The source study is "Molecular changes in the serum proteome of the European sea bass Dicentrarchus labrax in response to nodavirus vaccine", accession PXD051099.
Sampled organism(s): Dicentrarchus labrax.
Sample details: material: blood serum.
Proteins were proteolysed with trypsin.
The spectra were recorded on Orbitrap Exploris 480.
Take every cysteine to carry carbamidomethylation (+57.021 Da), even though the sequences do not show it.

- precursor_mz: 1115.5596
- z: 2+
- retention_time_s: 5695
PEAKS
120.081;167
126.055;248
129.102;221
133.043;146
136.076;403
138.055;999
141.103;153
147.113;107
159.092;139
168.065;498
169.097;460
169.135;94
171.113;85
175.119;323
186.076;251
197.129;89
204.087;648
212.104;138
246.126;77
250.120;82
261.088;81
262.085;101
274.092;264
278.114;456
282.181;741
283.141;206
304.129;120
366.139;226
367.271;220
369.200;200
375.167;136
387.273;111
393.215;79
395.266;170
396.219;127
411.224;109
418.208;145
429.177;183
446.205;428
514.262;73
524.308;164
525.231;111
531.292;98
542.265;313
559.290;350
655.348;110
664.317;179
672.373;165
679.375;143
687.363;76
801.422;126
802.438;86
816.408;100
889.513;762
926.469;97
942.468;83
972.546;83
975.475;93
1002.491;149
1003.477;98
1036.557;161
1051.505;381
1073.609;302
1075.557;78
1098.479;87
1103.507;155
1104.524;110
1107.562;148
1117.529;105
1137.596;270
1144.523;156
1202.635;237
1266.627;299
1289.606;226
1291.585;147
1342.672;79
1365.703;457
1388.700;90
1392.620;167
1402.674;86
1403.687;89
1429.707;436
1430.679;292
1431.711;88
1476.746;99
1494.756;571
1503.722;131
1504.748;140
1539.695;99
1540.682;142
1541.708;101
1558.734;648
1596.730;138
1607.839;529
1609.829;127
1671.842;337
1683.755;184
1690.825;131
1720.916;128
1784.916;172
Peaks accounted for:
y1	175.119
y3	387.273
y5	679.375
y7	889.513
y8	1036.557
y9	1137.596
y10	1266.627
y11	1429.707
y12	1558.734
y13	1671.842
y14	1784.916
b2	278.114
b3	375.167
b4	446.205
b5	559.290
b6	672.373
b7	801.422
y11-CH4SO	1365.703
y12-CH4SO	1494.756
y12-NH3	1541.708
y13-CH4SO	1607.839
y14-CH4SO	1720.916
b2-NH3	261.088
b4-NH3	429.177
b5-NH3	542.265
b6-NH3	655.348
a2	250.120
a4	418.208
a5	531.292
int PAL	282.181
int NPA	283.141
int PALI	395.266
int PALIE	524.308
imm Y	136.076
Sequence: YNPALIEYETM[+15.9949]PIYELVR
Certainty: confident
Modifications: oxidation on M11
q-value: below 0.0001
Protein match: MACPF domain-containing protein (A0A8C4EN75)